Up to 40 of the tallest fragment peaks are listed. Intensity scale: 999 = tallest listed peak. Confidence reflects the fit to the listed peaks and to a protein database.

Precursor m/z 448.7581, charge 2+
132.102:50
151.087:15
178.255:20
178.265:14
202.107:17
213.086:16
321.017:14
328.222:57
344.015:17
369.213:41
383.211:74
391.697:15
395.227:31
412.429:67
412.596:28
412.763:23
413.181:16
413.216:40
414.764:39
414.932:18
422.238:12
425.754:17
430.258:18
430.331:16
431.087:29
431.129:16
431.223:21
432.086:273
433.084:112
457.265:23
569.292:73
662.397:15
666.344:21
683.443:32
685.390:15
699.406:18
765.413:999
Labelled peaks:
| m/z | ion |
|---|---|
| 132.102 | y1 +I |
| 328.222 | y3 +PV |
| 457.265 | y4 +E |
| 569.292 | b6 |
| 666.344 | b7 +P |
| 765.413 | b8 +V |
| 422.238 | b5-H2O |
Candidate: LPAASEPVI
Conf.: 0.95
Mods: none | Elemental formula: C41H69N9O13 | Monoisotopic mass: 895.5015 Da | Precursor error: +0.2 ppm | Share of listed intensity explained: 53% | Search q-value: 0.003 | Taxon: Homo sapiens | Precursor neutral mass: 895.502 Da | Order not fixed by the main ion series: L1-S5

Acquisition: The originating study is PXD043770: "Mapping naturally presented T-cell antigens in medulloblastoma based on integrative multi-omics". The sample material stems from Homo sapiens. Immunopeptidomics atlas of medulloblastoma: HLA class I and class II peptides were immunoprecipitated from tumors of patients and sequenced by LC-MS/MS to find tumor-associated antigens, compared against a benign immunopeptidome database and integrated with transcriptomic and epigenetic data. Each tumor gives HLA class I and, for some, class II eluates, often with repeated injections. Conditions of this sample: material: brain tumor tissue; clinical group: medulloblastoma; extract: HLA class I immunoprecipitation (W6/32). Digestion enzyme: none used. How were the spectra acquired? On Orbitrap Fusion Lumos, using CID.